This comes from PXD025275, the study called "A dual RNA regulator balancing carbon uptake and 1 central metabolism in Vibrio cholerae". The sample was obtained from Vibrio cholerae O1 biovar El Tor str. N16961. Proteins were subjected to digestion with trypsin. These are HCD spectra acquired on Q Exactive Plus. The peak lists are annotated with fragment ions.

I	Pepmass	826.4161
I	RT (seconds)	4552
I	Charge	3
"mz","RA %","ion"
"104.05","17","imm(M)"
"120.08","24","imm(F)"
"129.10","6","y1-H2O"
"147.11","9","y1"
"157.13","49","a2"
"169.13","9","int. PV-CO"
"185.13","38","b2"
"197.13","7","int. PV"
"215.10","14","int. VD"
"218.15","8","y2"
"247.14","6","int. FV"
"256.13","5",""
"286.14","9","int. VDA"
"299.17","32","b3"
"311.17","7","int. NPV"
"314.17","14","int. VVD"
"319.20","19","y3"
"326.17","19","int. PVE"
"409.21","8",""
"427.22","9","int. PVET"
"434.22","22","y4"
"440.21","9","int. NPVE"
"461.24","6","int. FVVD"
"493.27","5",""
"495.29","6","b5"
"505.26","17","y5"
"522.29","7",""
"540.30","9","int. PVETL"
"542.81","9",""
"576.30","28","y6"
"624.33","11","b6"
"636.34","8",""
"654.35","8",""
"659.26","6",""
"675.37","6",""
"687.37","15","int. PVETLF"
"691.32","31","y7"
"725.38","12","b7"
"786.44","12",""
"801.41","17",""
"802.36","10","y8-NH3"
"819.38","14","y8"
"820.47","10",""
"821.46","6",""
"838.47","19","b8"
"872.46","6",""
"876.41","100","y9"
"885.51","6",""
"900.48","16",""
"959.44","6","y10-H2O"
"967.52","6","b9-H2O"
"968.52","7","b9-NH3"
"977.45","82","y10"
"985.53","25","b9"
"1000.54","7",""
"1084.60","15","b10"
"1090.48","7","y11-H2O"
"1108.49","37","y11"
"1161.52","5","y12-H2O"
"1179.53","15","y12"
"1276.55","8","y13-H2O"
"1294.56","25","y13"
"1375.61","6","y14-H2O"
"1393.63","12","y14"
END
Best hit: AINPVETLFVVDAMTGQDAADTAK 99%
Elemental formula: C107H173N27O38S | Precursor error: +4.4 ppm | Matched intensity: 86% | Bonds covered: 21 of 23 | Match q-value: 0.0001